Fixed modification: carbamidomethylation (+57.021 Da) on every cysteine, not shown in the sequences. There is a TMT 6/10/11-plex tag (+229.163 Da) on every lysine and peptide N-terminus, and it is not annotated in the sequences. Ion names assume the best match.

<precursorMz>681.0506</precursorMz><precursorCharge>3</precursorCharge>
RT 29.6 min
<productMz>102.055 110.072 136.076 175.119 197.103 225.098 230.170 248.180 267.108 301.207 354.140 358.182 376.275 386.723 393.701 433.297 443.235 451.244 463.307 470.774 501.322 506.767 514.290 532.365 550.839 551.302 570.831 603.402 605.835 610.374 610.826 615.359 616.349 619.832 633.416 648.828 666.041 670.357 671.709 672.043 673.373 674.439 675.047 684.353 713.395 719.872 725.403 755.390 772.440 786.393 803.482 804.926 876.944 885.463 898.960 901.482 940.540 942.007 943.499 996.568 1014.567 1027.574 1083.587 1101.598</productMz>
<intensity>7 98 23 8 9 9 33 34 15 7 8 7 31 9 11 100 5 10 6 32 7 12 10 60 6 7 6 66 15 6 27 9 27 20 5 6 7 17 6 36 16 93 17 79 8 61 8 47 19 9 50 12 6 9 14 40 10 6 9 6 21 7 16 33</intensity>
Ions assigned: 376.28: y1+ +K, 433.30: y2+ +G, 532.37: y3+ +V, 603.40: y4+ +A, 674.44: y5+ +A, 803.48: y6+ +E, 940.54: y7+ +H, 470.77: y7++, 1027.57: y8+ +S, 514.29: y8++, 570.83: y9++ +L, 713.40: y12++ +GVE, 301.21: b1+ +A, 501.32: b3+ +TV, 616.35: b4+ +D, 673.37: b5+ +G, 772.44: b6+ +V, 901.48: b7+ +E, 1014.57: b8+ +L, 1101.60: b9+ +S, 619.83: b10++ +H, 684.35: b11++ +E, 719.87: b12++ +A, 755.39: b13++ +A, 804.93: b14++ +V, 1083.59: b9-H2O+, 610.83: b10-H2O++, 675.05: p-H2O+++, 197.10: int(SH-CO), 225.10: int(SH), 267.11: int(HE), 354.14: int(SHE), 102.06: Imm-E, 110.07: Imm-H, 230.17: cleaved tag
Possible peptides:
1) ATVDGVELSHEAAVGK (0.99)
Modified residues: only the fixed ones; Elemental formula: C83[13C]8H151N21[15N]2O29; Precursor mass error: +2.1 ppm; Share of listed intensity explained: 78%; Backbone bonds with an ion: 14 of 15; Protein match: SufD family Fe-S cluster assembly protein (DQK91_11755, A0A6P1ZIQ2); Location: 318-333; Measured neutral mass: 2040.130 Da

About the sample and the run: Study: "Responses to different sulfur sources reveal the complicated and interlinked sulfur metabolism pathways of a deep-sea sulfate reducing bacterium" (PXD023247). Organism of origin: Oceanidesulfovibrio marinus. Recorded for this sample: run type: fraction series; strain: CS1; material: cells. The proteins were cleaved with trypsin. Instrument = Q Exactive Plus; fragmentation = HCD.